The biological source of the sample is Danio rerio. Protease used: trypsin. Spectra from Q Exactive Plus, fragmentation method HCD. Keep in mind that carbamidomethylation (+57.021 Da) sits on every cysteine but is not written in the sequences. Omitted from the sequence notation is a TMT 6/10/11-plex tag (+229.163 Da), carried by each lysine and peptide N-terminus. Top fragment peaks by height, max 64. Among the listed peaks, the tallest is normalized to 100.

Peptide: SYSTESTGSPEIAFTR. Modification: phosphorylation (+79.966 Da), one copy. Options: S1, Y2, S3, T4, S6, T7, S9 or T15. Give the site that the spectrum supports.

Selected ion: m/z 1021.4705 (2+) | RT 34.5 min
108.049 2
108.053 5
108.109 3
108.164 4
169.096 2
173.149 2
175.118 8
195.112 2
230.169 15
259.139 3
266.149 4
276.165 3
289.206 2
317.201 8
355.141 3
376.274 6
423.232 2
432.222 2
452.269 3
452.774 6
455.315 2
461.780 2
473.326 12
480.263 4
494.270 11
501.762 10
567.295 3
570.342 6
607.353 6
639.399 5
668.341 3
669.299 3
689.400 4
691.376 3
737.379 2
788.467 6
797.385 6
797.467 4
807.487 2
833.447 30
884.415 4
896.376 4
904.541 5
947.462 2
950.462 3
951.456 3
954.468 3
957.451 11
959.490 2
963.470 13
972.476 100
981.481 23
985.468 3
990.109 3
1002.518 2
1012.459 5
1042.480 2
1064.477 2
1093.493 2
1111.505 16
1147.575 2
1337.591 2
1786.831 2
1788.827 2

The modification must be on S9, not on T7, to fit b7 at 985.468 and b8 at 1042.480. Ion(s) b6 at 884.415, b7 at 985.468 and b8 at 1042.480: match for S9, no match for S6. The ions b4 at 668.341, b5 at 797.385 and b6 at 884.415 fit S9 and not T4. The residue carrying it is S9: SYSTESTGS(ph)PEIAFTR.

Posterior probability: 0.99
Interpreted peaks: y1 +R (175.118) | y2 +T (276.165) | y3 +F (423.232) | y4 +A (494.270) | y5 +I (607.353) | y7 +PE (833.447) | b1 +S (317.201) | b2 +Y (480.263) | b3 +S (567.295) | b4 +T (668.341) | b5 +E (797.385) | b6 +S (884.415) | b7 +T (985.468) | b8 +G (1042.480) | y2-NH3 (259.139) | y9-H3PO4 (959.490) | y11-H3PO4 (1147.575) | b9-H3PO4 (1111.505) | b11-H3PO4 (1337.591) | a1 (289.206) | a2 (452.269) | prec-H3PO4++ (972.476) | prec-H2O++ (1012.459) | cleaved tag (230.169)